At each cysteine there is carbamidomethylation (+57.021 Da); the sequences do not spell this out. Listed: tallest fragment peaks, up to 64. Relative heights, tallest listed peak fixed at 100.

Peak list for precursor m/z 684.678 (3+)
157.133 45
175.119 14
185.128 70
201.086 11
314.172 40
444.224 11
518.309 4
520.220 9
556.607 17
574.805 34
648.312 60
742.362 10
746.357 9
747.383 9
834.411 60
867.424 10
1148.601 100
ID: LAEAPSFGMPALAYDKQSR (probable, 90%)
Molecular formula: C91H142N24O28S; Theoretical neutral mass: 2051.0146 Da; Backbone bonds with an ion: 8 of 18; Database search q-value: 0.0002; Protein match: Uncharacterized protein PP_0002 (PP_0002, P0A149); Organism: Pseudomonas putida; Observed mass: 2051.012 Da
Peaks accounted for: a2 = 157.133; y1 = 175.119; b2 = 185.128; AE internal = 201.086; b3 = 314.172; y4 = 518.309; PSFGM internal = 520.220; y10^2 = 574.805; y13^2 = 742.362; y15^2 = 834.411; y7 = 867.424; y10 = 1148.601

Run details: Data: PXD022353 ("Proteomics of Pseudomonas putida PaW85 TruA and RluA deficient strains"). The sample analysed here came from Pseudomonas putida KT2440. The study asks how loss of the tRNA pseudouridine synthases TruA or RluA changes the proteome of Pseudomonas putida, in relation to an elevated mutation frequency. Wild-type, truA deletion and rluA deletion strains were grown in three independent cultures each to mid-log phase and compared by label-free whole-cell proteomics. Proteins were subjected to digestion with trypsin. Instrument = LTQ Orbitrap XL.